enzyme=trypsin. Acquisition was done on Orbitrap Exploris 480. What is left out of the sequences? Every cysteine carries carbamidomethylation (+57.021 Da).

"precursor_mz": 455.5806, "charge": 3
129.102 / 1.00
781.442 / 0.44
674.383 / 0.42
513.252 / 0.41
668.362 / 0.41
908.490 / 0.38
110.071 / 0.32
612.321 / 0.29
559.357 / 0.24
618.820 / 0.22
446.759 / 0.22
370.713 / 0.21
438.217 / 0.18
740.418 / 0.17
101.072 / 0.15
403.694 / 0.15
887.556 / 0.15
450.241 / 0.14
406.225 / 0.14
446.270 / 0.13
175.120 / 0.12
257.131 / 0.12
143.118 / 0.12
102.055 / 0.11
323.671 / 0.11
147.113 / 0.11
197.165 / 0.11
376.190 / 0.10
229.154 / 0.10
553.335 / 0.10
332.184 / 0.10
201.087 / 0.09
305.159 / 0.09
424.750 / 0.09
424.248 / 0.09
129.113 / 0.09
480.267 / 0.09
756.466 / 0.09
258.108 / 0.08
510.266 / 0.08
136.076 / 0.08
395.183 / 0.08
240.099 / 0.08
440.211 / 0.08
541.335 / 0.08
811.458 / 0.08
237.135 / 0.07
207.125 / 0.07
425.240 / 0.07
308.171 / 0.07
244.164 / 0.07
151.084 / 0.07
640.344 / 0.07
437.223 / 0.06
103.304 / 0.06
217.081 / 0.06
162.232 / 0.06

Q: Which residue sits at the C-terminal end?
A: R = arginine.

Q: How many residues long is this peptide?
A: 12 residues in total.

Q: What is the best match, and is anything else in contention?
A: KAEQPHDLSAIR
Conf.: almost certain

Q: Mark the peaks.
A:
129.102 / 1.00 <unknown>
781.442 / 0.44 <unknown>
674.383 / 0.42 <y6>
513.252 / 0.41 <unknown>
668.362 / 0.41 <unknown>
908.490 / 0.38 <y8>
110.071 / 0.32 <Imm-H>
612.321 / 0.29 <unknown>
559.357 / 0.24 <y5>
618.820 / 0.22 <y11++>
446.759 / 0.22 <unknown>
370.713 / 0.21 <unknown>
438.217 / 0.18 <unknown>
740.418 / 0.17 <unknown>
101.072 / 0.15 <Imm-Q>
403.694 / 0.15 <b7++>
887.556 / 0.15 <unknown>
450.241 / 0.14 <unknown>
406.225 / 0.14 <y7++>
446.270 / 0.13 <y4>
175.120 / 0.12 <y1>
257.131 / 0.12 <unknown>
143.118 / 0.12 <unknown>
102.055 / 0.11 <Imm-E>
323.671 / 0.11 <unknown>
147.113 / 0.11 <unknown>
197.165 / 0.11 <unknown>
376.190 / 0.10 <unknown>
229.154 / 0.10 <unknown>
553.335 / 0.10 <unknown>
332.184 / 0.10 <unknown>
201.087 / 0.09 <unknown>
305.159 / 0.09 <unknown>
424.750 / 0.09 <unknown>
424.248 / 0.09 <unknown>
129.113 / 0.09 <Imm-R>
480.267 / 0.09 <unknown>
756.466 / 0.09 <unknown>
258.108 / 0.08 <unknown>
510.266 / 0.08 <y9-NH3++>
136.076 / 0.08 <unknown>
395.183 / 0.08 <b7-NH3++>
240.099 / 0.08 <unknown>
440.211 / 0.08 <b4-NH3>
541.335 / 0.08 <unknown>
811.458 / 0.08 <unknown>
237.135 / 0.07 <unknown>
207.125 / 0.07 <unknown>
425.240 / 0.07 <unknown>
308.171 / 0.07 <unknown>
244.164 / 0.07 <unknown>
151.084 / 0.07 <unknown>
640.344 / 0.07 <unknown>
437.223 / 0.06 <unknown>
103.304 / 0.06 <unknown>
217.081 / 0.06 <unknown>
162.232 / 0.06 <unknown>